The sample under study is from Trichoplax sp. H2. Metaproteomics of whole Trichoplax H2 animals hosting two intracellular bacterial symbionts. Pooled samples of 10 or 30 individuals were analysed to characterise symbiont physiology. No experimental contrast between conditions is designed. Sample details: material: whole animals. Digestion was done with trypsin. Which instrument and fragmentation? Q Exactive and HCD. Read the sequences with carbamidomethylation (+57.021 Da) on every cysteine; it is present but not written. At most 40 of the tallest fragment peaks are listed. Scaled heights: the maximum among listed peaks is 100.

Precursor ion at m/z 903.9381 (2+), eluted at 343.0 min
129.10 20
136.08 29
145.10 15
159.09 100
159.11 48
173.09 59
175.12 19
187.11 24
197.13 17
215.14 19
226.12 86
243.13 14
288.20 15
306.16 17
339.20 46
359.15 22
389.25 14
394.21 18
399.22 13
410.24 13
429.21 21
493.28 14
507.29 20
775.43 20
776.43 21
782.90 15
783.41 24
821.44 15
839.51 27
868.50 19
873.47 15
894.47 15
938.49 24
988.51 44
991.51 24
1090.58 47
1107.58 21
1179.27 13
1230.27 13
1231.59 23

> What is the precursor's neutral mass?
Neutral mass = 2 × (m/z − 1.00728) = 1805.862 Da.

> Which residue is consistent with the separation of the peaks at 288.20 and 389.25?
Difference 101.05, in line with threonine (T) (residue mass 101.05).

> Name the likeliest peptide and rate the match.
#1 ELWFNEDANVAETLR | 0.99

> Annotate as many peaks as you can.
- W immonium, 159.09
- y9, 988.51
- y11, 1231.59
- b3, 429.21
- a2, 215.14
- y1, 175.12
- y8, 873.47
- y2, 288.20
- y3, 389.25
- b2, 243.13

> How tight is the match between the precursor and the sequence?
Calc. m/z 903.9365, error +1.8 ppm.

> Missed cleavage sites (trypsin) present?
Zero.

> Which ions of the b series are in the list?
b2 and b3.